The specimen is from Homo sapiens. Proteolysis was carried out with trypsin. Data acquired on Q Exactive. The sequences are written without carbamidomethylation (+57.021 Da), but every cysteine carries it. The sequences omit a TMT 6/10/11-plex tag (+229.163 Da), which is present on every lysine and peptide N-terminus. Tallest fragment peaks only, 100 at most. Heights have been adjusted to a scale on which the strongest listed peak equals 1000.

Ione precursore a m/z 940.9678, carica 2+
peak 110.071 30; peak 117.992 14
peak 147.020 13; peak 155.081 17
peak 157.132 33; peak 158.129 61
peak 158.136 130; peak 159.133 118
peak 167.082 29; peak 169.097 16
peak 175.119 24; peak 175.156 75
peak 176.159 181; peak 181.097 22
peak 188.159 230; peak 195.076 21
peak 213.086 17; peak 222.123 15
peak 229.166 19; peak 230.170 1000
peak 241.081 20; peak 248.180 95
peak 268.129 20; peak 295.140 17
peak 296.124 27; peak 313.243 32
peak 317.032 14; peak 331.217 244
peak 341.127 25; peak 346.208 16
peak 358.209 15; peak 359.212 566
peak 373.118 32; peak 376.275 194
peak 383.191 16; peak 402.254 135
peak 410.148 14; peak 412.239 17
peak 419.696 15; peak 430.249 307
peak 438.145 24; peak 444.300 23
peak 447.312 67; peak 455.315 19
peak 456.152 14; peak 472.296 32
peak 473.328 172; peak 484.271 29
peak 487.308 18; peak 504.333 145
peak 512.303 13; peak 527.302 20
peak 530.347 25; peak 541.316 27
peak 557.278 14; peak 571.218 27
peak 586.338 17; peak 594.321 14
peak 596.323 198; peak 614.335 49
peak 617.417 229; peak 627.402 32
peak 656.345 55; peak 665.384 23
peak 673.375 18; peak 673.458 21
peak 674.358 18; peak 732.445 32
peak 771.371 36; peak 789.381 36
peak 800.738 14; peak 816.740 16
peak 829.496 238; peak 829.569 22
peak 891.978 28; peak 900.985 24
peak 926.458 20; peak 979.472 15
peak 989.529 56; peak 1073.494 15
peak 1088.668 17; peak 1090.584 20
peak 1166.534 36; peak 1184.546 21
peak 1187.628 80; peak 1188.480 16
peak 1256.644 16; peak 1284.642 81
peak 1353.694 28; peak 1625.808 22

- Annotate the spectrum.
  376.275 is y1 | 447.312 is y2 | 504.333 is y3 | 617.417 is y4 | 732.445 is y5 | 829.496 is y6 | 989.529 is y7 | 1090.584 is y8 | 1187.628 is y9 | 594.321 is y9++ | 359.212 is b1 | 430.249 is b2 | 527.302 is b3 | 487.308 is y3-NH3 | 1256.644 is y10-H3PO4 | 1353.694 is y11-H3PO4 | 412.239 is b2-H2O | 596.323 is b4-H3PO4 | 1166.534 is b9-H3PO4 | 331.217 is a1 | 402.254 is a2 | 891.978 is precursor-H3PO4++ | 169.097 is int(AP) | 213.086 is int(PD) | 373.118 is int(CPD) | 383.191 is int(PDLG) | 571.218 is int(PTCPD) | 230.170 is whole tag

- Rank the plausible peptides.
    EAPS[Phospho]PTCPDLGAK (confidence 0.99)

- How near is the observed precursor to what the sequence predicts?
  Referenced to the computed m/z of 940.9651, the error is +2.9 ppm.

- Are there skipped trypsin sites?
  No.

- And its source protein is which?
  E3 SUMO-protein ligase CBX4 (CBX4, O00257), residues 179 to 191.